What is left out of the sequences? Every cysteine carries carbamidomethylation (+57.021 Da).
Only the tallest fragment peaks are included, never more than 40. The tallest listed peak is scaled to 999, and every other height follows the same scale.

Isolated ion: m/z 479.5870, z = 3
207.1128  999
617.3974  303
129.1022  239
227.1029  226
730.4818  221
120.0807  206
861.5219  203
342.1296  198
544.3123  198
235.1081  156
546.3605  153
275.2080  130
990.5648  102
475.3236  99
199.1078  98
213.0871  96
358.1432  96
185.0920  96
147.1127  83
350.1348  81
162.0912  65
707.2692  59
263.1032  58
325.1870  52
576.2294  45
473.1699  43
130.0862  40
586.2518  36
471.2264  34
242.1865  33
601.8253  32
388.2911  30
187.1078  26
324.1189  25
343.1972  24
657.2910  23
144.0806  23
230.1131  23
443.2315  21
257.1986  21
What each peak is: 147.1127: y1; 275.2080: y2; 388.2911: y3; 475.3236: y4; 546.3605: y5; 617.3974: y6; 730.4818: y7; 861.5219: y8; 990.5648: y9; 544.3123: y10^2; 601.8253: y11^2; 235.1081: b2; 350.1348: b3; 576.2294: b5; 707.2692: b6; 129.1022: y1-H2O; 130.0862: y1-NH3; 257.1986: y2-H2O; 207.1128: a2; 185.0920: int. DP-CO; 199.1078: int. PE-CO; 213.0871: int. DP; 227.1029: int. PE; 230.1131: int. AAS; 242.1865: int. IK; 263.1032: int. FD; 324.1189: int. DPE-H2O; 342.1296: int. DPE; 343.1972: int. LAAS; 358.1432: int. PEM; 471.2264: int. PEML; 473.1699: int. DPEM; 120.0807: immonium F
Sequences that fit:
1) SFDPEMLAASIKK 99%
Molecular formula: C64H105N15O20S | Bond coverage: 11 of 12 | Observed mass: 1435.739 Da | Residues the ladder does not order: S1-F2

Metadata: Proteins were proteolysed with trypsin. The fragmentation method was HCD, and the measurements were made on Orbitrap Exploris 480.